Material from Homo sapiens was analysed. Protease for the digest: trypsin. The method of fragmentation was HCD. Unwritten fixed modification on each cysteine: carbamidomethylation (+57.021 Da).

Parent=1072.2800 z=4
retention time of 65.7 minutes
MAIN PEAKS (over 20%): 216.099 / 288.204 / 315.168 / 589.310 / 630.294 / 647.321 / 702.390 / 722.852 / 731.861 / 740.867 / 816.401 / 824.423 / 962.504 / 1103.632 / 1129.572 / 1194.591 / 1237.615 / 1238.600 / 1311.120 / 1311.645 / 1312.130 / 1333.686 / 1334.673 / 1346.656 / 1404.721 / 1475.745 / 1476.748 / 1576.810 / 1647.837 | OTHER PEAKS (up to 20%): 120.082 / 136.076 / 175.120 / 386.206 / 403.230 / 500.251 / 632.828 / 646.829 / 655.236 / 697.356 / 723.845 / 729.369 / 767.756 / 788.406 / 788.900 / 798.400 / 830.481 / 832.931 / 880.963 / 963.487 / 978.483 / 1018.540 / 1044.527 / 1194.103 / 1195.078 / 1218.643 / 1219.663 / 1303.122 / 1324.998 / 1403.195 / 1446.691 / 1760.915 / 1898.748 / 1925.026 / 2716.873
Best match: TNVANFPGHSGPITSIAFSENGYYLATAADDSSVKLWDLR at M+1
ID confidence: 90%
PTMs: none | Elemental formula: C192H286N50O62 | Cleavages seen: 28 of 39 | Source protein: Pre-mRNA-processing factor 19 (PRPF19, Q9UMS4) | Precursor neutral mass: 4285.091 Da (M+1 peak) | Order taken from the database: T1-N2, P7-I13, N21-Y23, S32-V34
Peak annotations: 120.082 [imm. F]; 136.076 [imm. Y]; 175.120 [y1]; 216.099 [b2]; 288.204 [y2]; 315.168 [b3]; 386.206 [b4]; 403.230 [y3]; 500.251 [b5]; 589.310 [y4]; 630.294 [b6-NH3]; 646.829 [b13++]; 647.321 [b6]; 697.356 [b14++]; 702.390 [y5]; 729.369 [y13-H2O++]; 731.861 [b15-H2O++]; 740.867 [b15++]; 788.406 [b16-H2O++]; 788.900 [y14++]; 824.423 [y15++]; 830.481 [y6]; 832.931 [b17++]; 880.963 [y16++]; 962.504 [y17++]; 1103.632 [y9]; 1129.572 [y20++]; 1194.103 [y21++]; 1218.643 [y10]; 1237.615 [y22++]; 1311.120 [y23++]; 1333.686 [y11]; 1346.656 [y24++]; 1403.195 [y25++]; 1404.721 [y12]; 1446.691 [y26++]; 1475.745 [y13]; 1476.748 [b29++]; 1576.810 [y14]; 1647.837 [y15]; 1760.915 [y16]